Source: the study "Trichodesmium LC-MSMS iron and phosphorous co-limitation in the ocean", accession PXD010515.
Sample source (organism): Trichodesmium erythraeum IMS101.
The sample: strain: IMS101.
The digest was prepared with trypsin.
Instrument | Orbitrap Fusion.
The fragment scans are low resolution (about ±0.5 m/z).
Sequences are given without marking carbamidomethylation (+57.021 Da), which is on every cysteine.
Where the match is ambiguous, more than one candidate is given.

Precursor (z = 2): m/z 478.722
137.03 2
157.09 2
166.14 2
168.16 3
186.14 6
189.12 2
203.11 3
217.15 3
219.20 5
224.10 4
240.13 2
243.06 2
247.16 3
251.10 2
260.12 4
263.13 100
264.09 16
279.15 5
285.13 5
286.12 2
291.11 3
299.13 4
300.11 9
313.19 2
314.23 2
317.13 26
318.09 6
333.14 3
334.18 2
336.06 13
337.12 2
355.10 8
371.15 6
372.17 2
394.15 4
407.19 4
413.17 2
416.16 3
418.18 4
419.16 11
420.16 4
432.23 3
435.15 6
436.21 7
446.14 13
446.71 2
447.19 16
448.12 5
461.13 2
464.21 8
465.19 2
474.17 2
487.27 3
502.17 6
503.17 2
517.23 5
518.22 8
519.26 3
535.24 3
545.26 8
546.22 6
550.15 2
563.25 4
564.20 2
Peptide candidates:
1) QGMFVMPF - high, 99%
Molecular formula: C45H65N9O10S2
Calculated monoisotopic mass: 955.4296 Da
Explained intensity: 51%
Bonds covered: 6 of 7
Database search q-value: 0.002
From protein: Photosystem II CP47 reaction center protein (psbB, Q10VU0)
Organism: Trichodesmium erythraeum
Neutral mass: 955.429 Da
Fragment assignments:
mz,ion
166.14,y1+
168.16,b2-H2O+
186.14,b2+
263.13,y2+
299.13,b3-H2O+
300.11,b3-NH3+
317.13,b3+
394.15,y3+
446.14,b4-H2O+
447.19,b4-NH3+
448.12,b4-NH3+ iso1
464.21,b4+
465.19,b4+ iso1
545.26,b5-H2O+
563.25,b5+
564.20,b5+ iso1